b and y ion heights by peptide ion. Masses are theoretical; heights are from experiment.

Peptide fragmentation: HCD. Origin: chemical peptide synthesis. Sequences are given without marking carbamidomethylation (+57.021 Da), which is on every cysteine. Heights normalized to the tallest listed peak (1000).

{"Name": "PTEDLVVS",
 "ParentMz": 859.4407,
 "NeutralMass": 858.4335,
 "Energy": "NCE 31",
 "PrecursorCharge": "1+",
 "mass": [199.108, 328.150, 443.177, 556.261, 655.330],
 "ab": [140, 160, 1000, 700, 340],
 "annotation": ["b2", "b3", "b4", "b5", "b6"]}

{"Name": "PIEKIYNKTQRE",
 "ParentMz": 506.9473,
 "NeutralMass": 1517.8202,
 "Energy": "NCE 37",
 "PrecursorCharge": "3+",
 "mass": [148.060, 211.144, 304.162, 331.185, 340.187, 388.206, 432.220, 468.282, 469.738, 493.787, 526.280, 533.268, 590.328, 654.849, 661.363, 711.391, 744.429, 775.406, 858.472, 938.469, 1051.553, 1179.648, 1308.691],
 "ab": [30, 230, 80, 40, 140, 60, 250, 90, 100, 10, 110, 1000, 330, 350, 440, 240, 40, 620, 10, 990, 440, 80, 20],
 "annotation": ["y1", "b2", "y2", "y5++", "b3", "y6++", "y3", "b4", "y7++", "b8++", "y8++", "y4", "y9++", "y10++", "y5", "y11++", "b6", "y6", "b7", "y7", "y8", "y9", "y10"]}

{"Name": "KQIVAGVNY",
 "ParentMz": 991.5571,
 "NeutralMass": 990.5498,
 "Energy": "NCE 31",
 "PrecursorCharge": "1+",
 "mass": [257.161, 296.124, 370.245, 469.313, 523.251, 540.350, 597.372, 622.320, 696.440, 735.404, 810.483],
 "ab": [330, 300, 590, 840, 50, 810, 530, 70, 1000, 50, 320],
 "annotation": ["b2", "y2", "b3", "b4", "y5", "b5", "b6", "y6", "b7", "y7", "b8"]}

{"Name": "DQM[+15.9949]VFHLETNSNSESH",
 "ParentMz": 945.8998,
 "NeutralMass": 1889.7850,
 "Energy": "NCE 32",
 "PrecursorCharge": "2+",
 "mass": [156.077, 243.109, 244.093, 372.151, 391.128, 459.183, 490.197, 573.226, 627.771, 637.265, 660.258, 701.305, 750.839, 774.324, 875.349, 887.408, 888.386, 1004.392, 1016.451, 1117.498, 1254.535, 1401.603],
 "ab": [1000, 580, 260, 110, 420, 110, 160, 70, 130, 50, 100, 60, 30, 230, 160, 90, 40, 230, 80, 240, 230, 70],
 "annotation": ["y1", "y2", "b2", "y3", "b3", "y4", "b4", "y5", "y11++", "b5", "y6", "y12++", "y13++", "b6", "y8", "b7", "y15++", "y9", "b8", "b9", "y11", "y12"]}